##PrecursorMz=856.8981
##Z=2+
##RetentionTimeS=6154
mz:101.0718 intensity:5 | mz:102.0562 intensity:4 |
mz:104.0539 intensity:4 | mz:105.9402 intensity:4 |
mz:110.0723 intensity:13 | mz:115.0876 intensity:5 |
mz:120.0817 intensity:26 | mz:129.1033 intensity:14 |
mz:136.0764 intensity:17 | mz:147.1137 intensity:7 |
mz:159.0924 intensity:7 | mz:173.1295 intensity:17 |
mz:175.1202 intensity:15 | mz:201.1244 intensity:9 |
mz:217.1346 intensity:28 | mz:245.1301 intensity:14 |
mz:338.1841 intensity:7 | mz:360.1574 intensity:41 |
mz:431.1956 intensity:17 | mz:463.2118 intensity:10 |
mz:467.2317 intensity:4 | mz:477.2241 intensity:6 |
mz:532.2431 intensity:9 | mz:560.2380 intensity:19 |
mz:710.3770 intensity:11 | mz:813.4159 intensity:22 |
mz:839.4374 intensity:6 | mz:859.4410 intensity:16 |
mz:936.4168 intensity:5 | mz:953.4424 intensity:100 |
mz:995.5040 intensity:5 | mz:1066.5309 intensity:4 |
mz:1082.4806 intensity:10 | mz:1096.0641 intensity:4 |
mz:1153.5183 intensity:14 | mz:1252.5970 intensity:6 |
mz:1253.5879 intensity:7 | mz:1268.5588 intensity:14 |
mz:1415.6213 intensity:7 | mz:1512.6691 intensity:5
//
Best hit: SLPFDAEPPYEEYR, probability 99%
Formula: C79H109N17O26
Mass error: +5.1 ppm
Explained intensity: 70%
Order not fixed by the main ion series: S1-L2, P8-E11
Peak labels: [(175.1202, "y1 +R"), (338.1841, "y2 +Y"), (467.2317, "y3 +E"), (953.4424, "y7"), (477.2241, "y7²⁺"), (1082.4806, "y8 +E"), (1153.5183, "y9 +A"), (1268.5588, "y10 +D"), (1415.6213, "y11 +F"), (1512.6691, "y12 +P"), (201.1244, "b2 +SL"), (936.4168, "y7-NH3"), (173.1295, "a2"), (217.1346, "internal PF-CO"), (245.1301, "internal PF"), (360.1574, "internal PFD"), (431.1956, "internal PFDA"), (560.2380, "internal PFDAE"), (102.0562, "imm. E"), (120.0817, "imm. F"), (136.0764, "imm. Y")]

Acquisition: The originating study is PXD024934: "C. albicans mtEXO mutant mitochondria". Species sampled: Candida albicans. Recorded for this sample: material: isolated mitochondria; extract: FASP trypsin digest. Proteins were cut into peptides with trypsin. Which instrument and fragmentation? LTQ Orbitrap Elite and HCD.